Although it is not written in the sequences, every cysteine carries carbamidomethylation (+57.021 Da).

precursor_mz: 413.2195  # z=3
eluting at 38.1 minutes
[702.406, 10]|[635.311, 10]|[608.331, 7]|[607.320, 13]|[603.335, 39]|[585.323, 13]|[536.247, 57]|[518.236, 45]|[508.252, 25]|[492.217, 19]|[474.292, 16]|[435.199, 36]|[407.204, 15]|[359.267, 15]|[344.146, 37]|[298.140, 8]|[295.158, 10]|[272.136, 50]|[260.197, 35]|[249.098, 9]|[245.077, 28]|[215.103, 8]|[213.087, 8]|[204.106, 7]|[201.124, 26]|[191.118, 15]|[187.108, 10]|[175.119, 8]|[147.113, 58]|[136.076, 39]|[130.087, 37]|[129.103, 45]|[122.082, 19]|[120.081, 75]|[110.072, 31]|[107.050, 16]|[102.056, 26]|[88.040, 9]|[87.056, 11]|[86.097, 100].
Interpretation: RDYTVEDVLK
How sure: 99%
Elemental formula: C54H88N14O19; Error: +1.3 ppm; Share of listed intensity explained: 77%; Cleavages seen: 8 of 9; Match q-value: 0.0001; Precursor neutral mass: 1236.637 Da; Order not fixed by the main ion series: R1-D2
Fragment matches: {"86.10": "imm(L/I)", "88.04": "imm(D)", "102.06": "imm(E)", "129.10": "y1-H2O", "130.09": "y1-NH3", "136.08": "imm(Y)", "147.11": "y1", "187.11": "DV-CO internal", "201.12": "TV internal", "215.10": "DV internal", "245.08": "ED internal", "260.20": "y2", "272.14": "b2", "344.15": "VED internal", "359.27": "y3", "407.20": "a3", "435.20": "b3", "474.29": "y4", "508.25": "a4", "518.24": "b4-H2O", "536.25": "b4", "585.32": "y5-H2O", "603.34": "y5", "607.32": "a5", "635.31": "b5", "702.41": "y6"}

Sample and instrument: Apparently 1 µg total protein injected on a Q Exactive with a 12 cm column at room temperature; acetic acid may have been used in extraction. The digesting enzyme was trypsin. MS2 fragmentation method: HCD.